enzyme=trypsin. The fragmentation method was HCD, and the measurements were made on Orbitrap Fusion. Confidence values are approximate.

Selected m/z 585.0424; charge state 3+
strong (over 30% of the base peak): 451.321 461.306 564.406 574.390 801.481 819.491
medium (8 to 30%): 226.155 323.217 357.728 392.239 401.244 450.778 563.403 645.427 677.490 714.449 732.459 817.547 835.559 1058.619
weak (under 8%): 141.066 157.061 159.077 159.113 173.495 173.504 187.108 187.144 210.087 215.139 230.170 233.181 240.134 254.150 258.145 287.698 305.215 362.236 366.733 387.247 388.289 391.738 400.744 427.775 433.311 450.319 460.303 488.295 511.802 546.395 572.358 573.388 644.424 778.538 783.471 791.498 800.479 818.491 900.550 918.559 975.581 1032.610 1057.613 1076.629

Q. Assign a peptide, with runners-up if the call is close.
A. (tmtpro)-GVIASSVGTILK(tmtpro) - 99%

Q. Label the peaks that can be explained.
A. 451.321 -> y1+ +K(tmtpro) | 564.406 -> y2+ +L | 677.490 -> y3+ +I | 778.538 -> y4+ +T | 835.559 -> y5+ +G | 362.236 -> b1+ +(tmtpro)-G | 461.306 -> b2+ +V | 574.390 -> b3+ +I | 645.427 -> b4+ +A | 732.459 -> b5+ +S | 819.491 -> b6+ +S | 918.559 -> b7+ +V | 975.581 -> b8+ +G | 1076.629 -> b9+ +T | 817.547 -> y5-H2O+ | 714.449 -> b5-H2O+ | 801.481 -> b6-H2O+ | 900.550 -> b7-H2O+ | 1058.619 -> b9-H2O+ | 433.311 -> a2+ | 546.395 -> a3+ | 791.498 -> a6+ | 141.066 -> int(AS-H2O) | 159.077 -> int(AS) | 159.113 -> int(SV-CO) | 187.108 -> int(SV) | 187.144 -> int(TI-CO) | 215.139 -> int(TI) | 240.134 -> int(VGT-H2O) | 258.145 -> int(VGT) | 305.215 -> cleaved tag

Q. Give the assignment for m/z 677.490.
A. m/z 677.490 is y3+: the last 3 residues (ILK), charge 1+.

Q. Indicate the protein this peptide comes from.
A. CTP synthase 1 (Ctps1, P70698), residues 17 to 28.